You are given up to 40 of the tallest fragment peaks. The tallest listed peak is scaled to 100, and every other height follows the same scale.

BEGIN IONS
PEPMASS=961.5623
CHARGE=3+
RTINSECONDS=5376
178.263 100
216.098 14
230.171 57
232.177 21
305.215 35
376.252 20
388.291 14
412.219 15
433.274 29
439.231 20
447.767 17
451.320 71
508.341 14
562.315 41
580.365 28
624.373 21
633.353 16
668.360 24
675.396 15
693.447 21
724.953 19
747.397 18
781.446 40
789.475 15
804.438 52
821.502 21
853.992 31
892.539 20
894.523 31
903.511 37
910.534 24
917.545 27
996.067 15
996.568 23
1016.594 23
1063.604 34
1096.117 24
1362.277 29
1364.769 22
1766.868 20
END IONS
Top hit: (tmtpro)-QEIEVLK(tmtpro)EEIGNAQLEK(tmtpro)
Chance of being right: 99%
Modified residues: a TMTpro tag on the N-terminus, a TMTpro tag on K7 and a TMTpro tag on K17; Explained intensity: 52%; Bond coverage: 15 of 16; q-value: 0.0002; Precursor neutral mass: 2881.665 Da
Assignments:
ion	m/z
intact tag	305.215
b1	433.274
y1	451.320
b2	562.315
y2	580.365
b3	675.396
y3	693.447
b7^2+	724.953
b8^2+	789.475
b4	804.438
y4	821.502
b9^2+	853.992
y5	892.539
b5	903.511
b10^2+	910.534
b12^2+	996.067
b12^2+ M+1	996.568
b6	1016.594
y7	1063.604
y14-NH3^2+	1096.117

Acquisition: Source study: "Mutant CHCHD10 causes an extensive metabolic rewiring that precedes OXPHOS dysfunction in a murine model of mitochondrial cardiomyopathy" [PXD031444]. The sample comes from Mus musculus. Conditions of this sample: material: heart. The digestion used trypsin. Which instrument and fragmentation? Orbitrap Fusion Lumos and HCD.